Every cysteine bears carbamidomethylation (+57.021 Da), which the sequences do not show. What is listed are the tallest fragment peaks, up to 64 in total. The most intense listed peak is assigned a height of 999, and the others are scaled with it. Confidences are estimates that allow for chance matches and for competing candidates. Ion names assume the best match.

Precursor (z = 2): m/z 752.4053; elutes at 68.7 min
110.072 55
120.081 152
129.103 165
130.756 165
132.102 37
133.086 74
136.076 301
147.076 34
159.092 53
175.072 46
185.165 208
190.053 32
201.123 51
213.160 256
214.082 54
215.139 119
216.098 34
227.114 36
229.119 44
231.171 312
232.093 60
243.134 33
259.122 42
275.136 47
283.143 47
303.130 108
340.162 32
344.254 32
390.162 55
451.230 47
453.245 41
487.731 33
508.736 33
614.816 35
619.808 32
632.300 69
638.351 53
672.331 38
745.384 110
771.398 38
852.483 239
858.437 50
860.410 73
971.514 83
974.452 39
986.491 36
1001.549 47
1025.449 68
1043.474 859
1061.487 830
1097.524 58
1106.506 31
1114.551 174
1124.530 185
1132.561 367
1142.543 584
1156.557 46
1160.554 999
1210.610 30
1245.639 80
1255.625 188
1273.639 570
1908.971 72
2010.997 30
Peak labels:
mz,ion
132.102,y(1)
231.171,y(2)
344.254,y(3)
175.072,b(2)
232.093,b(3)
303.130,b(4)
390.162,b(5)
632.300,b(8)
745.384,b(9)
860.410,b(10)
974.452,b(11)
487.731,b(11)++
1061.487,b(12)
1160.554,b(13)
1273.639,b(14)
213.160,y(2)-H2O
214.082,b(3)-H2O
1043.474,b(12)-H2O
1142.543,b(13)-H2O
1255.625,b(14)-H2O
147.076,a(2)
275.136,a(4)
1132.561,a(13)
1245.639,a(14)
201.123,int. ID-CO
216.098,int. SGA
229.119,int. ID
Sequences that fit: {"SSGASGGKIDNSVLVL": "99%"}
Modified residues: none
Formula: C63H110N18O24
Calculated monoisotopic mass: 1502.7940 Da
Intensity explained: 67%
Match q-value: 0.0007
Residues the ladder does not order: G6-K8

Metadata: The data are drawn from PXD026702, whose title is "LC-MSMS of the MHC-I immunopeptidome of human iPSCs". The material is from Homo sapiens. Conditions of this sample: strain: Fibro-iPSC; material: cells; treatment: untreated; extract: MHC class I immunoprecipitation (W6/32). Undigested sample; no protease applied. Tandem mass spectra were obtained on Q Exactive HF.